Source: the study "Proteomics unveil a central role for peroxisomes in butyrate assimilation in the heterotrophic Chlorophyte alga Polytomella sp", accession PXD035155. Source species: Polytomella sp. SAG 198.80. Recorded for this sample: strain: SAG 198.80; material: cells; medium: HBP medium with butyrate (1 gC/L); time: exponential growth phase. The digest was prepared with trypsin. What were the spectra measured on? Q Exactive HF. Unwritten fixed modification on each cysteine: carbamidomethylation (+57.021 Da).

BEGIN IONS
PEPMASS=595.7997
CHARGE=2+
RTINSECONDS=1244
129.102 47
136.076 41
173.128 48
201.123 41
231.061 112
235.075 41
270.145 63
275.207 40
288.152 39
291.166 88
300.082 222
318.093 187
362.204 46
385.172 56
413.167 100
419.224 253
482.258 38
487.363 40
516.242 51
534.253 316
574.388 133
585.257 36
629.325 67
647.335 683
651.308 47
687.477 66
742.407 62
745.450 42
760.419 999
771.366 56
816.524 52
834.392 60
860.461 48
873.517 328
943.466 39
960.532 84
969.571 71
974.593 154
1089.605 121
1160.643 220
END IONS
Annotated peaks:
291.17 → y3
362.20 → y4
419.22 → y5
534.25 → y6
647.34 → y7
760.42 → y8
960.53 → y10
231.06 → b2
318.09 → b3
129.10 → y1-H2O
516.24 → y6-H2O
629.33 → y7-H2O
742.41 → y8-H2O
300.08 → b3-H2O
413.17 → b4-H2O
173.13 → int SI-CO
201.12 → int SI
Top candidate: DDSIILDGAGSK [secure, 99%]
Modifications: none
Formula: C49H83N13O21
Calculated monoisotopic mass: 1189.5826 Da
Mass error: +1.8 ppm
Matched intensity: 65%
Cleavages seen: 8 of 11
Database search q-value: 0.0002
From protein: Uncharacterized protein (PPAR00522_LOCUS16354, A0A7S0V829)
Location: 355-366
Neutral mass: 1189.585 Da